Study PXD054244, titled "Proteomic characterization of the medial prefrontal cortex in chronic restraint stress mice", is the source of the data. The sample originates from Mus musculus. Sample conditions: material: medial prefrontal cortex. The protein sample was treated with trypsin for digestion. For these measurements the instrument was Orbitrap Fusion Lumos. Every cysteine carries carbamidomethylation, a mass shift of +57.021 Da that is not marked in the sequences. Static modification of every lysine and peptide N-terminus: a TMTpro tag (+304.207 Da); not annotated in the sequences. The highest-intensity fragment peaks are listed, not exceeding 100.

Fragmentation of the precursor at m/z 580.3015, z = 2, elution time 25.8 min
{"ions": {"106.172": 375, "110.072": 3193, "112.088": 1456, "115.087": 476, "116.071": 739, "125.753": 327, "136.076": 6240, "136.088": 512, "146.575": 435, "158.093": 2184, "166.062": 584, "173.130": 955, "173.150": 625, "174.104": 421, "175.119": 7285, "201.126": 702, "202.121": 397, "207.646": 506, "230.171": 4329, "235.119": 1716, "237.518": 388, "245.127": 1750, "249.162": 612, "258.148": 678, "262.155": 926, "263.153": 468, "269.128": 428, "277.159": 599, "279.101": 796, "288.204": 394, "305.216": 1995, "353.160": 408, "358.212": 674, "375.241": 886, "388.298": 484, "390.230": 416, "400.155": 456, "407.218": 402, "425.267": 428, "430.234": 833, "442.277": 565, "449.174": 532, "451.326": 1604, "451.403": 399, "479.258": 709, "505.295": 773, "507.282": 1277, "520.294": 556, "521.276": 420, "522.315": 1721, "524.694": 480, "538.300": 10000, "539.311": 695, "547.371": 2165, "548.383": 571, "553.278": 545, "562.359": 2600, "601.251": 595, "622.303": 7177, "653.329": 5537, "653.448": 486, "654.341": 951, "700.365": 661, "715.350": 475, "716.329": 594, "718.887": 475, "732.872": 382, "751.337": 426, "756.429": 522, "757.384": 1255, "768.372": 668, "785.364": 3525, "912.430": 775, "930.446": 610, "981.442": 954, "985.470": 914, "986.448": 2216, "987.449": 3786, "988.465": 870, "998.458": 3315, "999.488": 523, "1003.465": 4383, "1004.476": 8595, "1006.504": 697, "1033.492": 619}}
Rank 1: SDDYLSR
Est. probability: 0.95
Modified residues: only the fixed ones | Precursor error: +3.7 ppm | Cleavages seen: 5 of 6 | Organism: Mus musculus | Residues whose order the peaks leave open: S1-D2
Ion assignments: 112.088 -> R-NH3 immonium, 136.076 -> Y immonium, 158.093 -> y1-NH3, 175.119 -> y1, 245.127 -> y2-NH3, 262.155 -> y2, 305.216 -> tag ion, 358.212 -> y3-NH3, 375.241 -> y3, 507.282 -> b2, 520.294 -> y4-H2O, 521.276 -> y4-NH3, 538.300 -> y4, 622.303 -> b3, 653.329 -> y5, 751.337 -> y6-NH3, 785.364 -> b4, 985.470 -> b6